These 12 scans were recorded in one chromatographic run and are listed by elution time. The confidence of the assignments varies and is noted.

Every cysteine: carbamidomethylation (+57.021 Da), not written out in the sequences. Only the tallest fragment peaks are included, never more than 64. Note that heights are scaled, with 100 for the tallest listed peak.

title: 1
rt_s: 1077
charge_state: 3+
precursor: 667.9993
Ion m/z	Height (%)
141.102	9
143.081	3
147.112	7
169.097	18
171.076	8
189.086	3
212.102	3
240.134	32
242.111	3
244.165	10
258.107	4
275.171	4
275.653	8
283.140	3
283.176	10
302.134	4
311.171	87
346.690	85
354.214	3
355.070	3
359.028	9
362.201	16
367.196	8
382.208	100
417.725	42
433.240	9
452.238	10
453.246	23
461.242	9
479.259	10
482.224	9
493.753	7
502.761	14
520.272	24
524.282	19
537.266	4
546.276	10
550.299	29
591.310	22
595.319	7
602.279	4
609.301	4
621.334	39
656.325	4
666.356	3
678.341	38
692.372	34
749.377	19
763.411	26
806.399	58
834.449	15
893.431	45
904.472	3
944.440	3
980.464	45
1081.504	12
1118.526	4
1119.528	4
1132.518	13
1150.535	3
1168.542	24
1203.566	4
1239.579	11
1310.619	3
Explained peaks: no ion series assigned
Top hit: not identified

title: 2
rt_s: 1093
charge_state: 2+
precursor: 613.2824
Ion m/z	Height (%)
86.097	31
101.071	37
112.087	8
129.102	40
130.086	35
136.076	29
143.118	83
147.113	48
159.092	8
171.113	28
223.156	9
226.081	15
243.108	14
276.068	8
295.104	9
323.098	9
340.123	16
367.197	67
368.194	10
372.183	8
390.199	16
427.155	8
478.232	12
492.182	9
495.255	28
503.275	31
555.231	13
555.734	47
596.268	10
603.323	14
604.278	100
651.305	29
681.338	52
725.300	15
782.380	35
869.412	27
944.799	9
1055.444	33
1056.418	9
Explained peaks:
147.113  y_1 +K
367.197  y_3 +GY
495.255  y_4 +Q
681.338  y_5 +W
782.380  y_6 +T
869.412  y_7 +S
243.108  b_2 +QN
129.102  y_1-H2O
130.086  y_1-NH3
478.232  y_4-NH3
226.081  b_2-NH3
340.123  b_3-NH3
427.155  b_4-NH3
101.071  a_1
604.278  precursor-H2O²⁺
136.076  imm Y
159.092  imm W
Top hit: QNNSTWQGYK (confident, 99%)
Mods: none

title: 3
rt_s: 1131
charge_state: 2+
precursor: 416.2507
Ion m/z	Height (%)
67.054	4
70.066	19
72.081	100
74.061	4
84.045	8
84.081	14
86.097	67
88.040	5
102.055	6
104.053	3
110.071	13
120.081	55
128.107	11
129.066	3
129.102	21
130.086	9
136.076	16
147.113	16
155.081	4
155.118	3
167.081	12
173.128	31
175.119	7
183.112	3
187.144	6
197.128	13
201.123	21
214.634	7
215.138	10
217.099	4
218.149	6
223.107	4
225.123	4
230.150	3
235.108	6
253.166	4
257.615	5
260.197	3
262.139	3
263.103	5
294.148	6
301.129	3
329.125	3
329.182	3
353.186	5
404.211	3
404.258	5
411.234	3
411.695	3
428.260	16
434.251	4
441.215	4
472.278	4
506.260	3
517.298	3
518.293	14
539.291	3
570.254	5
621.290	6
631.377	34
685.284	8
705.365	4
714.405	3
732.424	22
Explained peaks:
147.113  y_1 +K
260.197  y_2 +L
518.293  y_5 +NSG
631.377  y_6 +L
732.424  y_7 +T
201.123  b_2 +VT
129.102  y_1-H2O
130.086  y_1-NH3
183.112  b_2-H2O
173.128  a_2
187.144  TL-CO internal
197.128  TL-H2O internal
215.138  TL internal
329.182  TLN internal
72.081  imm V
74.061  imm T
84.081  imm K-NH3
86.097  imm L/I
Top hit: VTLNSGLK (fairly confident, 90%)
Mods: none

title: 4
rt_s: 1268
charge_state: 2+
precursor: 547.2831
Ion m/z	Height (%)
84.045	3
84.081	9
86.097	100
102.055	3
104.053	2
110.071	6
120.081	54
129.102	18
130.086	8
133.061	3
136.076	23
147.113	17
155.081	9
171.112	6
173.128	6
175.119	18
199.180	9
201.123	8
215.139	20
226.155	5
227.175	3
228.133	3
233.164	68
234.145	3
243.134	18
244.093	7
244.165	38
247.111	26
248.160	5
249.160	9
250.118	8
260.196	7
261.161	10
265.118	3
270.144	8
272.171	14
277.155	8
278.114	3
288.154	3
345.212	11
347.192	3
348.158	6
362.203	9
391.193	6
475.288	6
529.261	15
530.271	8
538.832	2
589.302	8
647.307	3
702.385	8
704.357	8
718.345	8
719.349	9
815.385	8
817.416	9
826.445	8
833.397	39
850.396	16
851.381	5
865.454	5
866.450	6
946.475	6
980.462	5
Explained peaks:
147.113  y_1 +K
248.160  y_2 +T
362.203  y_3 +N
475.288  y_4 +L
704.357  y_6 +ND
833.397  y_7 +E
946.475  y_8 +I
261.161  b_2 +FI
129.102  y_1-H2O
130.086  y_1-NH3
815.385  y_7-H2O
233.164  a_2
215.139  IE-CO internal
228.133  LN internal
243.134  IE internal
244.093  EN internal
84.045  imm E-H2O
84.081  imm K-NH3
86.097  imm L/I
102.055  imm E
120.081  imm F
Top hit: FIENDLNTK (fairly confident, 90%)
Mods: none

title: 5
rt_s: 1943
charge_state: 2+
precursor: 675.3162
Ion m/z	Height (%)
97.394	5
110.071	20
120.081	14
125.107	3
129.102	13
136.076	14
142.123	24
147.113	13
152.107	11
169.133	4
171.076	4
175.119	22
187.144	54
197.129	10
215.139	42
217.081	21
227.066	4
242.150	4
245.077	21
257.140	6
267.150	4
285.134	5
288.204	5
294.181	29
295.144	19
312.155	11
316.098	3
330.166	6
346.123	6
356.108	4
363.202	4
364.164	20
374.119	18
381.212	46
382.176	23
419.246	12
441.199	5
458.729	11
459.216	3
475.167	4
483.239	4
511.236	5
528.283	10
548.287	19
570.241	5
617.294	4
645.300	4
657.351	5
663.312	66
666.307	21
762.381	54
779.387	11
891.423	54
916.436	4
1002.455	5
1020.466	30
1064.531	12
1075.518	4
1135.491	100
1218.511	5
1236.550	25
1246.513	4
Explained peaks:
175.119  y_1 +R
363.202  y_3 +TS
891.423  y_9
1020.466  y_10 +E
1135.491  y_11 +D
215.139  b_2 +TI
330.166  b_3 +D
459.216  b_4 +E
1002.455  y_10-H2O
197.129  b_2-H2O
312.155  b_3-H2O
441.199  b_4-H2O
187.144  a_2
666.307  precursor-H2O²⁺
Top hit: TIDENGNSVGTSR (leaning, 65%); alternatively another sequence or form (doubtful, 35%)

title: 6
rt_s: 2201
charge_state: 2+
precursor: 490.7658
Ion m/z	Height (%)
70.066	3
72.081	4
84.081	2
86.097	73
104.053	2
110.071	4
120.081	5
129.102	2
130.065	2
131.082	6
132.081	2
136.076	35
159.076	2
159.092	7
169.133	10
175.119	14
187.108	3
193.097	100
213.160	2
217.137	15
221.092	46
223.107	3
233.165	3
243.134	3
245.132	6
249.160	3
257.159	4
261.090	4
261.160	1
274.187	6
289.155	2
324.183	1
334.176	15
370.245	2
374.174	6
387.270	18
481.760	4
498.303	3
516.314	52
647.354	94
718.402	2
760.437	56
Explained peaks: no ion series assigned
Top hit: unidentified

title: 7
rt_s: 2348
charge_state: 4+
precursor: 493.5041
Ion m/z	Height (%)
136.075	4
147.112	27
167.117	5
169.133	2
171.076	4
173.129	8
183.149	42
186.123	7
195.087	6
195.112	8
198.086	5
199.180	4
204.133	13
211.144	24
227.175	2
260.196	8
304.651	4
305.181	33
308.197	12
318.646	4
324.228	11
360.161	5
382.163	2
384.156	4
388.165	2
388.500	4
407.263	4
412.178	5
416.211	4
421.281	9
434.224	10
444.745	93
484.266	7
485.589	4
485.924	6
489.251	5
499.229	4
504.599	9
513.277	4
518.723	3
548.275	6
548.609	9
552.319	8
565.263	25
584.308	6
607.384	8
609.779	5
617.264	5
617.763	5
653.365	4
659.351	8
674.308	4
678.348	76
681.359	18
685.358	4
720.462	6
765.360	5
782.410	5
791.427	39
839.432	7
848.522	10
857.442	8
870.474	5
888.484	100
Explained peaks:
147.112  y_1 +K
260.196  y_2 +L
407.263  y_3 +F
204.133  y_3²⁺
607.384  y_5 +IS
720.462  y_6 +L
848.522  y_8 +GA
659.351  y_13²⁺
485.589  y_14³⁺ +H
504.599  y_15³⁺ +G
548.275  y_16³⁺ +M
198.086  b_2-H2O
499.229  b_5-H2O
318.646  b_6-H2O²⁺
617.264  b_13-H2O²⁺
485.924  y_14³⁺ M+1
548.609  y_16³⁺ M+1
617.763  b_13-H2O²⁺ M+1
Top hit: QSIMGHSMGGHGALISFLK (fairly confident, 95%)
Mods: none

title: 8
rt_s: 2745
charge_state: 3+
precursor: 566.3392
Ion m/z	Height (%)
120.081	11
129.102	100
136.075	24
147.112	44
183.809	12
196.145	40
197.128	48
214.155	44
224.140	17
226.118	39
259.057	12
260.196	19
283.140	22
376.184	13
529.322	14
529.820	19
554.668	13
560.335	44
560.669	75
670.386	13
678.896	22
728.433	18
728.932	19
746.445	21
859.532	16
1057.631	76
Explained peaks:
147.112  y_1 +K
260.196  y_2 +L
746.445  y_6
859.532  y_7 +L
1057.631  y_9 +PT
529.322  y_9²⁺
678.896  y_12²⁺ +GNK
728.433  y_13²⁺ +V
129.102  y_1-H2O
670.386  y_12-NH3²⁺
224.140  b_2-H2O
214.155  a_2
560.335  precursor-H2O³⁺
560.669  precursor-NH3³⁺
728.932  y_13²⁺ M+1
Top hit: QLVGNKPTLEMLLLK (confident, 99%)
Mods: none

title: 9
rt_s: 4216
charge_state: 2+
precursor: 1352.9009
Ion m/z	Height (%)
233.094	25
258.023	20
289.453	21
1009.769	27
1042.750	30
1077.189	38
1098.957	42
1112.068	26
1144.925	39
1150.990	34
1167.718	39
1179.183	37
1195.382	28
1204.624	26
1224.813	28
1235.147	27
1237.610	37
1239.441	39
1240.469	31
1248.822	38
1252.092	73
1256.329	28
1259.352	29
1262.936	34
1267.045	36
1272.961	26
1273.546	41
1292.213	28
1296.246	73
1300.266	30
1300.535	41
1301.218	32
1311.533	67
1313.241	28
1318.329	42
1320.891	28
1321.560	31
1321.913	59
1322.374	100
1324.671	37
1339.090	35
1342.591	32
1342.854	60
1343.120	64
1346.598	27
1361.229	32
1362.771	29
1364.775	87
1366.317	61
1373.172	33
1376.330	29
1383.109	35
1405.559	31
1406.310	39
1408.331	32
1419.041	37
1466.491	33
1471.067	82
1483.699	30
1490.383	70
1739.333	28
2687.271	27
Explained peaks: no ion series assigned
Top hit: unassigned

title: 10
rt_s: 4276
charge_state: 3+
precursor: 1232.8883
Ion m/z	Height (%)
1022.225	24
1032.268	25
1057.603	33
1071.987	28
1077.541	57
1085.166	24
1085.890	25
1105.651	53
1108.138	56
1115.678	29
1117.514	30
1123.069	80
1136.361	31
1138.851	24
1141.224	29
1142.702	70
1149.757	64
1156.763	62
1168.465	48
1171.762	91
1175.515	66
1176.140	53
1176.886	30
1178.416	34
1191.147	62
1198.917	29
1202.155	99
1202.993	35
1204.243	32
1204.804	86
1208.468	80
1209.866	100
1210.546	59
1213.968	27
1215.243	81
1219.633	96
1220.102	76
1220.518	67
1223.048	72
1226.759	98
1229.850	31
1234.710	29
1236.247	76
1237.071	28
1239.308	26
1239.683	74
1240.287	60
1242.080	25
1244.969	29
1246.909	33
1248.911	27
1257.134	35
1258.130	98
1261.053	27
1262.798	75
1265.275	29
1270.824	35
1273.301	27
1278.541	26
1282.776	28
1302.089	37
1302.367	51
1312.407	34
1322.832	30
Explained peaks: no ion series assigned
Top hit: not identified

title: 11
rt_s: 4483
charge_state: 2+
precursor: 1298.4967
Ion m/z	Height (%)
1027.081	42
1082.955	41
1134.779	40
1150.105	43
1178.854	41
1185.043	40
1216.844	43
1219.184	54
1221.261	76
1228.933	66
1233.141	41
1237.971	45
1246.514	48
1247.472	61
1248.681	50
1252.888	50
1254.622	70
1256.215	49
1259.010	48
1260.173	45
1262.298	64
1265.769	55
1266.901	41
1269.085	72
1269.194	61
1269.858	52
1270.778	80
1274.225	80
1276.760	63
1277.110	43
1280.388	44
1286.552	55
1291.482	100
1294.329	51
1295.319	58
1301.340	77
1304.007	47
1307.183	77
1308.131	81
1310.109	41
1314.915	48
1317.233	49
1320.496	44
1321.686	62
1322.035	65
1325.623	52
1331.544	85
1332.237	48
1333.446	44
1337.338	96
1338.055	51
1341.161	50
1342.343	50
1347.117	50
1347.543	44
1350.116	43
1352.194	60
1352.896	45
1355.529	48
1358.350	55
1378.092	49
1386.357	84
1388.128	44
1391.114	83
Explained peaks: no ion series assigned
Top hit: no peptide assigned

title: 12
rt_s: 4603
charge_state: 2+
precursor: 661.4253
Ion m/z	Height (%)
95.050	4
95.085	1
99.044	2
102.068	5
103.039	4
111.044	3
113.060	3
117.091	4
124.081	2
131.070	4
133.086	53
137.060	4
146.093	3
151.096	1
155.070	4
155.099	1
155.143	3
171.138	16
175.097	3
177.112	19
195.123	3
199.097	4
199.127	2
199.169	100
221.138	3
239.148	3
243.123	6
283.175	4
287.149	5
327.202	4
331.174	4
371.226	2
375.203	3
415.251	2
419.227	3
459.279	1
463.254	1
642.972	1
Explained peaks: no ion series assigned
Top hit: not identified

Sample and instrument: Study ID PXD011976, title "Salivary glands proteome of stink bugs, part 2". Sample species: Nezara viridula. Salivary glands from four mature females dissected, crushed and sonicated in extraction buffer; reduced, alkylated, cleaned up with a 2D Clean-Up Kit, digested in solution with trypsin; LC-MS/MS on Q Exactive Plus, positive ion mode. Recorded for this sample: material: salivary glands; sex and stage: mature female; extract: soluble protein extract, trypsin digest. Proteins were subjected to digestion with trypsin. Mass spectrometer: Q Exactive Plus.